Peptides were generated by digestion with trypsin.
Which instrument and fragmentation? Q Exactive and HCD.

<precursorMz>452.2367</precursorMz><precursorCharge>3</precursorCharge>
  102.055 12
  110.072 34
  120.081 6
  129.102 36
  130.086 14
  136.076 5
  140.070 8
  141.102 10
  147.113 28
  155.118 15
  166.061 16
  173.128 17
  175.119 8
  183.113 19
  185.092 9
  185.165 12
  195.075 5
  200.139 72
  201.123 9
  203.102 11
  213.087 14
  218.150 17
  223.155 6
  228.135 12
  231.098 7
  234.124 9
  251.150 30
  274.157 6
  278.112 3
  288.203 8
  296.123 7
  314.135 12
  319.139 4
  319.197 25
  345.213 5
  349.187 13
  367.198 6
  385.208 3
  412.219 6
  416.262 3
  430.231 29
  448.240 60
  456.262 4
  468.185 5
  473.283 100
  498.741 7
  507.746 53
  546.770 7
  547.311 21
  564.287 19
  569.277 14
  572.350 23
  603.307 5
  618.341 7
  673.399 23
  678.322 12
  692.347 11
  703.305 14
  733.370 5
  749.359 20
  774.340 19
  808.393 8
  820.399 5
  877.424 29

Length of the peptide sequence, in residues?
Length: 13 residues.

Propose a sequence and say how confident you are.
  NIIHGSDAVETAK, probability 99%

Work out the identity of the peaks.
a2 = 200.14, y4 = 448.24, y10^2+ = 507.75, y1-18 = 129.10, imm(H) = 110.07, int. IH = 251.15, y9 = 877.42, y4-18 = 430.23, y1 = 147.11, y3 = 319.20, y5 = 547.31, y11^2+ = 564.29, y2 = 218.15, y1-17 = 130.09, int. ET-18 = 213.09, b11^2+ = 569.28, b2 = 228.14, imm(E) = 102.06, int. ET-28 = 203.10, y2-17 = 201.12, b8 = 808.39, int. ET = 231.10, y10-18^2+ = 498.74, y6 = 618.34, int. IH-28 = 223.16, y5^2+ = 274.16, y8 = 820.40, y7 = 733.37

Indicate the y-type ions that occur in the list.
y1, y2, y3, y4, y5, y6, y7, y8, y9, y10 and y11.

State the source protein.
Nucleoside diphosphate kinase (NEMVEDRAFT_v1g169568, A7SE68), residues 115 to 127.